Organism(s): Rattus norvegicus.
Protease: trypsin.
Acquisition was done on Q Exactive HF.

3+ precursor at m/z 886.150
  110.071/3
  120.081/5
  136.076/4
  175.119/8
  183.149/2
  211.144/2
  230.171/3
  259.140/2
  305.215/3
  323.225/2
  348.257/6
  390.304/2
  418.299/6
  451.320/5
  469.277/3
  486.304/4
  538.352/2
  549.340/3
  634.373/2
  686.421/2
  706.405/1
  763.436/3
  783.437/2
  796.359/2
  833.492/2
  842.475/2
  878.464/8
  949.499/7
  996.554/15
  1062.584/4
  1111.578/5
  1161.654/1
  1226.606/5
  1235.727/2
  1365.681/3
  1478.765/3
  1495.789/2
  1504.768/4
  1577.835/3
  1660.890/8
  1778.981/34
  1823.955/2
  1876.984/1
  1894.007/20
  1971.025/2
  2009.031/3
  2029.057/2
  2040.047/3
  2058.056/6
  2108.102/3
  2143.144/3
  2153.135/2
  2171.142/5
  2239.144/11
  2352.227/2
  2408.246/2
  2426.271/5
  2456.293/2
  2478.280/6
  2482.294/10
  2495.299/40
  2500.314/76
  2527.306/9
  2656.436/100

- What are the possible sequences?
  1. (tmtpro)-IMVDDAIVIRDDYFSLPITR: very high, 99%

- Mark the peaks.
  175.119	y1
486.304	y4
686.421	y6
833.492	y7
996.554	y8
1111.578	y9
1226.606	y10
1495.789	y12
1778.981	y15
1894.007	y16
2009.031	y17
2108.102	y18
2239.144	y19
418.299	b1
549.340	b2
763.436	b4
878.464	b5
949.499	b6
1062.584	b7
1161.654	b8
1660.890	b12
1823.955	b13
1971.025	b14
2058.056	b15
2171.142	b16
259.140	y2-NH3
469.277	y4-NH3
1365.681	y11-NH3
1478.765	y12-NH3
1577.835	y13-NH3
1876.984	y16-NH3
2040.047	b15-H2O
2153.135	b16-H2O
390.304	a1
2143.144	a16
2656.436	p
183.149	int. LP-CO
211.144	int. LP
120.081	immonium F
136.076	immonium Y
305.215	tag ion

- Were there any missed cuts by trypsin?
  1 left uncut: after R10.

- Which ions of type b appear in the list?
  b1, b2, b4, b5, b6, b7, b8, b12, b13, b14, b15 and b16.

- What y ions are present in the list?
  y1, y4, y6, y7, y8, y9, y10, y12, y15, y16, y17, y18 and y19.